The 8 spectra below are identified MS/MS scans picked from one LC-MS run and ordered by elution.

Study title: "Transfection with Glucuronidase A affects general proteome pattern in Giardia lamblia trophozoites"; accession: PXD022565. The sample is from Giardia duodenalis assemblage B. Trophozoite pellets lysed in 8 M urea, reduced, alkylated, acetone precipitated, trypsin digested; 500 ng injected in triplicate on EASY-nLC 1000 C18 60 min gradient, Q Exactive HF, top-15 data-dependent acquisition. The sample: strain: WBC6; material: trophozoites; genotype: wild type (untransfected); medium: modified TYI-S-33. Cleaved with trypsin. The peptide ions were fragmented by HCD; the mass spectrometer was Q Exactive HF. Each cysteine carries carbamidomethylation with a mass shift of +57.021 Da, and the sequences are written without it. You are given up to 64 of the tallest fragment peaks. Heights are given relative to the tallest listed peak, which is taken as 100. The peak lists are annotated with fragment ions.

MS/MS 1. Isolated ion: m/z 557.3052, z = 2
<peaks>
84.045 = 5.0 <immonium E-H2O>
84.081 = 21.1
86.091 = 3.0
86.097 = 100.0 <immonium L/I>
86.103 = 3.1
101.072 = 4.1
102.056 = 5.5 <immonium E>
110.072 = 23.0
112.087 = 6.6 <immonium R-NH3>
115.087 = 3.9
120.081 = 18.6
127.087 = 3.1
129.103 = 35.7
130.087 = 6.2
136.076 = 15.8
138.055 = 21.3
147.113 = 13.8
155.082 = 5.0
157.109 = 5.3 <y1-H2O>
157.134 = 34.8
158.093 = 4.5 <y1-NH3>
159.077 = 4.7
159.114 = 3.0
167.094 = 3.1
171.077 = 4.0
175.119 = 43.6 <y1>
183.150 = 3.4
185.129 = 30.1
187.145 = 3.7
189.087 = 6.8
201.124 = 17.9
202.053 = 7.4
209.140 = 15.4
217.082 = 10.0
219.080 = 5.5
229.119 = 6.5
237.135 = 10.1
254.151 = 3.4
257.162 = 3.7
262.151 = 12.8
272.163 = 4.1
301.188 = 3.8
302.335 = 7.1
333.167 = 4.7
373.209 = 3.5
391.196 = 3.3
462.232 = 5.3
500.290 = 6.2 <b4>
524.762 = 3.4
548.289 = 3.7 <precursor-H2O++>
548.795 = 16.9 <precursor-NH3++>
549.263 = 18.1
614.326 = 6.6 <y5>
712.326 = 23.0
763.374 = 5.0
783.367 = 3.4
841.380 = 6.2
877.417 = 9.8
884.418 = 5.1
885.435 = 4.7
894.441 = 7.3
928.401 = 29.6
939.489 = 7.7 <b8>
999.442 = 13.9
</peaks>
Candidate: RITEPINDR
Confidence: fairly high, 85%
PTMs: none | Monoisotopic mass: 1112.5938 Da | Precursor error: +1.8 ppm | Bonds covered: 2 of 8 | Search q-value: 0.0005 | Species: Giardia duodenalis

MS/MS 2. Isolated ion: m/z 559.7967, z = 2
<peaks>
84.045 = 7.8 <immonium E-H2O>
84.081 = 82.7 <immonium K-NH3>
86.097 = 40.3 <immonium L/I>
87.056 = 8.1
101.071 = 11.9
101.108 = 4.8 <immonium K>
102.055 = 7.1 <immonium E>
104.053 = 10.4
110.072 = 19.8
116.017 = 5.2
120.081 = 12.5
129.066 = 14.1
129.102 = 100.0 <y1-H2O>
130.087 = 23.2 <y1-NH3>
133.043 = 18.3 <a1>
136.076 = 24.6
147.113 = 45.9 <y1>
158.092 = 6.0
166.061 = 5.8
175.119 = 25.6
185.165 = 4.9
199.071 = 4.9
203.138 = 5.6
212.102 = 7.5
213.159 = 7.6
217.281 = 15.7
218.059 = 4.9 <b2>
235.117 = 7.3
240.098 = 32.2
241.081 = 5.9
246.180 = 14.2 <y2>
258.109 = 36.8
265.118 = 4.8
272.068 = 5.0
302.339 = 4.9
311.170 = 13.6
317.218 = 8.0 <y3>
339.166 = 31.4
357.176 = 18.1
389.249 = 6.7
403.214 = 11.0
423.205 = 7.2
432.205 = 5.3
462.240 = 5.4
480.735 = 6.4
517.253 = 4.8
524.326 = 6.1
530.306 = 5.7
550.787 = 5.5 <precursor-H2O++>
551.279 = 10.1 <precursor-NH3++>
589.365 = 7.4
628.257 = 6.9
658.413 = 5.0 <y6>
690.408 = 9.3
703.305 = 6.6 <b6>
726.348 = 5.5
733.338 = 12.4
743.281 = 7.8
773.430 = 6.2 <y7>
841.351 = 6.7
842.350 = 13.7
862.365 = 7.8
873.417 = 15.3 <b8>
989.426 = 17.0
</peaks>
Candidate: CGKDLEVAVK
Confidence: high, 99%
PTMs: only the fixed ones | Monoisotopic mass: 1117.5801 Da | Precursor error: -1.2 ppm | Bonds covered: 7 of 9 | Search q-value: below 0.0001 | Species: Giardia duodenalis

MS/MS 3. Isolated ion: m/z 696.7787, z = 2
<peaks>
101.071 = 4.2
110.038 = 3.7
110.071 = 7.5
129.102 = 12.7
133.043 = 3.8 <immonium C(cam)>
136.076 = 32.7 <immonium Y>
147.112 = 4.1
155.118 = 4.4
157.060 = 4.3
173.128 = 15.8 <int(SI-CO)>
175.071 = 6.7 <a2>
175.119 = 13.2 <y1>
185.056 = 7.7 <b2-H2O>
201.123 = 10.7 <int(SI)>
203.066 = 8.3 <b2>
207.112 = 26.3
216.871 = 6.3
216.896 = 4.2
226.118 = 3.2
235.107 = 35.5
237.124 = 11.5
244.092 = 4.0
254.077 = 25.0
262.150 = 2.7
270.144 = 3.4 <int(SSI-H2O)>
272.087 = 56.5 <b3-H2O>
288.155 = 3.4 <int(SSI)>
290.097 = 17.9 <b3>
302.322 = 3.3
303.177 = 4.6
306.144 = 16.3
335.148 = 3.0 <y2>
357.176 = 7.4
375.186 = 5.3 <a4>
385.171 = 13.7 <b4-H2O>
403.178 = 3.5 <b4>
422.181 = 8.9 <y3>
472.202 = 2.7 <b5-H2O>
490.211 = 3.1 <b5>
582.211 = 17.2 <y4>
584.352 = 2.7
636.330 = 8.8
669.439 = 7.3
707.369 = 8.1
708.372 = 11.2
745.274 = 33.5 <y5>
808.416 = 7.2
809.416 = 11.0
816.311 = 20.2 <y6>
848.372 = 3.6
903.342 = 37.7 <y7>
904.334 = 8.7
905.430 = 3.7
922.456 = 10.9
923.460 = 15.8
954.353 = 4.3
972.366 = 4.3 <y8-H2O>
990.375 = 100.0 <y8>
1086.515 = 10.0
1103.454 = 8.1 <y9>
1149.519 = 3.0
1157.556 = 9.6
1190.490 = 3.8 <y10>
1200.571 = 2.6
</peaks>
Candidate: DSSISSAYCSCR
Confidence: high, 99%
PTMs: only the fixed ones | Monoisotopic mass: 1391.5446 Da | Precursor error: -1.2 ppm | Bonds covered: 10 of 11 | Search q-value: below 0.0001
Another precursor seems to contribute: YAAYNTASTSVSR/2 at m/z 695.83, with 235.107: b2; 262.150: y2; 306.144: b3; 636.330: y6; 707.369: y7; 808.416: y8; 922.456: y9

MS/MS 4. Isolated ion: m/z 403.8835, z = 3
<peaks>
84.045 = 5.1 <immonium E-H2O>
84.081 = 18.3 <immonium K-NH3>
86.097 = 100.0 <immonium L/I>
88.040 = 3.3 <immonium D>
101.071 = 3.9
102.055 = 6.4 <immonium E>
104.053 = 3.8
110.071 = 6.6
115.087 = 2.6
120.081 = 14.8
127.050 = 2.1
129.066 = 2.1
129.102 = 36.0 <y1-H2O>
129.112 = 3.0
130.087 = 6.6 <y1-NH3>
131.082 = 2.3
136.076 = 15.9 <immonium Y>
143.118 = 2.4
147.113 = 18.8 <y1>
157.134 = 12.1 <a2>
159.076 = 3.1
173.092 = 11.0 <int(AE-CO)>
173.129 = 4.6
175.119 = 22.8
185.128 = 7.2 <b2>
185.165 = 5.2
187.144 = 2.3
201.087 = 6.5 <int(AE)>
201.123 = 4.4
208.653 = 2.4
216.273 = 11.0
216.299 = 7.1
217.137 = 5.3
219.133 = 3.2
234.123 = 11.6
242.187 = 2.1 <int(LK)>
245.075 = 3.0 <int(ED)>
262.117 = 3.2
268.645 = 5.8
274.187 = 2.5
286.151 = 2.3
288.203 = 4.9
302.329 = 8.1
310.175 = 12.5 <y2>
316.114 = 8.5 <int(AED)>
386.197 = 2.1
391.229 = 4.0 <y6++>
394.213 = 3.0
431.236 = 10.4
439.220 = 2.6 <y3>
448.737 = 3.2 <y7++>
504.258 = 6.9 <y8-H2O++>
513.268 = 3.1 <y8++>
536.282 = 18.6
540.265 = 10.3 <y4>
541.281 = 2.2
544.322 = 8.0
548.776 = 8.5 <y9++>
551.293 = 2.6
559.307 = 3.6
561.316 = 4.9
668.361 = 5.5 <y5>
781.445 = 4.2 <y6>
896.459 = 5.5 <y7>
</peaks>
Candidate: LAEDLKTEYK
Confidence: high, 99%
PTMs: none | Monoisotopic mass: 1208.6289 Da | Precursor error: -0.2 ppm | Bonds covered: 9 of 9 | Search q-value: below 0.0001 | Species: Giardia duodenalis

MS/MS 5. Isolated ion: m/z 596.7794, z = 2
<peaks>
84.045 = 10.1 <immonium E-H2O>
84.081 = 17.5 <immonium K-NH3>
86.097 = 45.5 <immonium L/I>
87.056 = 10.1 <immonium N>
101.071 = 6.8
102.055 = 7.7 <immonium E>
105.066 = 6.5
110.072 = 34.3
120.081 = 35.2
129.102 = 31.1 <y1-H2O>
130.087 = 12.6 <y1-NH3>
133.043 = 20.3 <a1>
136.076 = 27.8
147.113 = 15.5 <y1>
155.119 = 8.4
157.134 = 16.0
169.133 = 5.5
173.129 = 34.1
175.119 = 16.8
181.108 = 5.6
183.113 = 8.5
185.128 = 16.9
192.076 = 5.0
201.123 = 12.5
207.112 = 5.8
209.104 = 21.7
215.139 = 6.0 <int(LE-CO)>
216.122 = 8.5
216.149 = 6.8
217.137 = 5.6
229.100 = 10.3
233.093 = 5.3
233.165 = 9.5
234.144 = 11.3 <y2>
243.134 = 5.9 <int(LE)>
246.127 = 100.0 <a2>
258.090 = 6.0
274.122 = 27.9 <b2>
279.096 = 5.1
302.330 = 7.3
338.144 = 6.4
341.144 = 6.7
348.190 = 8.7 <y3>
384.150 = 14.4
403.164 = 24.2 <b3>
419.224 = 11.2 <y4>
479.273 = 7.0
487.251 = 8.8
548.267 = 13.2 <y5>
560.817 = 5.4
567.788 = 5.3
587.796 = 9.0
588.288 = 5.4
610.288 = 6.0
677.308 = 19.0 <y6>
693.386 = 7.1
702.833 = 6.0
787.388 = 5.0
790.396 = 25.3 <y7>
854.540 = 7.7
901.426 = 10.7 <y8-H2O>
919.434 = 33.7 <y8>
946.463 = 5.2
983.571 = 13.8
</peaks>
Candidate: CLELEEANSK
Confidence: high, 99%
PTMs: only the fixed ones | Monoisotopic mass: 1191.5442 Da | Precursor error: +0.1 ppm | Bonds covered: 8 of 9 | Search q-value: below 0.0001

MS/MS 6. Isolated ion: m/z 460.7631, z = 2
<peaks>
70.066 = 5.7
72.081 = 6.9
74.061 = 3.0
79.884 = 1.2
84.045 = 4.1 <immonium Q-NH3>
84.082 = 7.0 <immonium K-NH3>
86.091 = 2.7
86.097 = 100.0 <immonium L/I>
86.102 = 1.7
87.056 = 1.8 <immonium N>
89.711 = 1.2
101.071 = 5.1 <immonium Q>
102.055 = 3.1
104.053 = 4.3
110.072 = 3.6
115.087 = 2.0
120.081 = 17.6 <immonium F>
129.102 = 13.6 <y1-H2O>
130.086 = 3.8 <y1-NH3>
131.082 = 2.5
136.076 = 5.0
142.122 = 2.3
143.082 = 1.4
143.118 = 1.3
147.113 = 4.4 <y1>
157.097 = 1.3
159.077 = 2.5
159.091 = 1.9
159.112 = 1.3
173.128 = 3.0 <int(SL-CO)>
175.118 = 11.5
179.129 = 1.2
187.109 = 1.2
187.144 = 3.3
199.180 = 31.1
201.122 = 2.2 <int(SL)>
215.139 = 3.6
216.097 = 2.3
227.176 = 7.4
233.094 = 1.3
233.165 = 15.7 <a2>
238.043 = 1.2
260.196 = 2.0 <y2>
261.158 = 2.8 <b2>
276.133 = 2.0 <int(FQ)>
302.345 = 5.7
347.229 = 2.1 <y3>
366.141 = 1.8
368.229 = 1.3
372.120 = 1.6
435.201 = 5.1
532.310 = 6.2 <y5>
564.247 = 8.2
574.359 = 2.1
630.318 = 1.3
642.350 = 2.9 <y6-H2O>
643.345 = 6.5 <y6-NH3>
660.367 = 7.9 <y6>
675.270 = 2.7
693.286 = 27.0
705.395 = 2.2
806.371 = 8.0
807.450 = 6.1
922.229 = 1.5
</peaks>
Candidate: IFQANSLK
Confidence: high, 99%
PTMs: none | Monoisotopic mass: 919.5127 Da | Precursor error: -1.2 ppm | Bonds covered: 5 of 7 | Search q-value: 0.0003
Another precursor seems to contribute: LLEEMER/2 at m/z 460.23, with 175.118: y1; 227.176: b2; 435.201: y3; 564.247: y4; 693.286: y5; 806.371: y6

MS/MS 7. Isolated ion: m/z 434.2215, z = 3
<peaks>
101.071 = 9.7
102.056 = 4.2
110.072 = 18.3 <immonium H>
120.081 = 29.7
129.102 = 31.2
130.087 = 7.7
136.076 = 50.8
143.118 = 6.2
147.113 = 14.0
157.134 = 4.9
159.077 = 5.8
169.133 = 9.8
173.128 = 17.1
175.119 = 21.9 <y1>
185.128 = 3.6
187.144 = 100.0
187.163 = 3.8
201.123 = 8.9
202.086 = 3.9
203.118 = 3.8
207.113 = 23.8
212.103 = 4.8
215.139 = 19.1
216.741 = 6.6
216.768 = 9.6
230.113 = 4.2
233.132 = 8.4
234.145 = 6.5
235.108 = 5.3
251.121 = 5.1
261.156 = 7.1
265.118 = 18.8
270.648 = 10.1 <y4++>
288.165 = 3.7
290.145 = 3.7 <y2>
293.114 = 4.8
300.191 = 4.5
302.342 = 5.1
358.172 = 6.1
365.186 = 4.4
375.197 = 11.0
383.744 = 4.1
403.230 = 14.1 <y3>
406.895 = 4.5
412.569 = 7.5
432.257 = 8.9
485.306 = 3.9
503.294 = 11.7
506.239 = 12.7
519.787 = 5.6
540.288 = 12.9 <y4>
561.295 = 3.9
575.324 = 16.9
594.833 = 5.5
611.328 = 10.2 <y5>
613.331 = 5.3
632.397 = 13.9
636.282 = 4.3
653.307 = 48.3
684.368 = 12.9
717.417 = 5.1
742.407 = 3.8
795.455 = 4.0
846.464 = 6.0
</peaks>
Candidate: MIKDAMAHLDR
Confidence: fairly high, 90%
PTMs: none | Monoisotopic mass: 1299.6428 Da | Precursor error: -0.1 ppm | Bonds covered: 5 of 10 | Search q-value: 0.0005

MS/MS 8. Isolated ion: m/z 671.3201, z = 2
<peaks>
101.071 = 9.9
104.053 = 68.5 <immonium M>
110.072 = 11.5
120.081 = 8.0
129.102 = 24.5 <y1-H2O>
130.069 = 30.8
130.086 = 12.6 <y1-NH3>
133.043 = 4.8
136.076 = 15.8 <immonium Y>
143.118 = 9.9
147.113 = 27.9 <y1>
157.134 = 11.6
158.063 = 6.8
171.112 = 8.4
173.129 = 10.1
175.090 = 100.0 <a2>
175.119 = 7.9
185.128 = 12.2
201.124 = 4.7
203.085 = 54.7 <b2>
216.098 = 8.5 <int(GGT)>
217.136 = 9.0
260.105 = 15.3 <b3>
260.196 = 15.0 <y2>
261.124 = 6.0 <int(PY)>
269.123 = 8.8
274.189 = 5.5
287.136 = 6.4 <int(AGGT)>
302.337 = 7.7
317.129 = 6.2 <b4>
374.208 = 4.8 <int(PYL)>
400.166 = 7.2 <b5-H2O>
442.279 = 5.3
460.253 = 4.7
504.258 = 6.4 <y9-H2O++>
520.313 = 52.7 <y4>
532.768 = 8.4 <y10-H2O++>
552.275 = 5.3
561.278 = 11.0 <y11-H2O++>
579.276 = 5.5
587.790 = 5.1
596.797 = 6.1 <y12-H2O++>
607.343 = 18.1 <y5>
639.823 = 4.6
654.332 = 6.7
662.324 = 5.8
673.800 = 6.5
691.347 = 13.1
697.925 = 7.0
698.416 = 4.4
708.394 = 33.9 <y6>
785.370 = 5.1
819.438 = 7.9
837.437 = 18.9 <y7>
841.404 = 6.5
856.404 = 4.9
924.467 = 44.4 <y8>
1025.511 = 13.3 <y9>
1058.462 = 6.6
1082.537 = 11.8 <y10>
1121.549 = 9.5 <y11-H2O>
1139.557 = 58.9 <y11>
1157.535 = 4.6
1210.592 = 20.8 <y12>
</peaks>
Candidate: MAGGTSETSPYLK
Confidence: high, 99%
PTMs: none | Monoisotopic mass: 1340.6282 Da | Precursor error: -1.9 ppm | Bonds covered: 11 of 12 | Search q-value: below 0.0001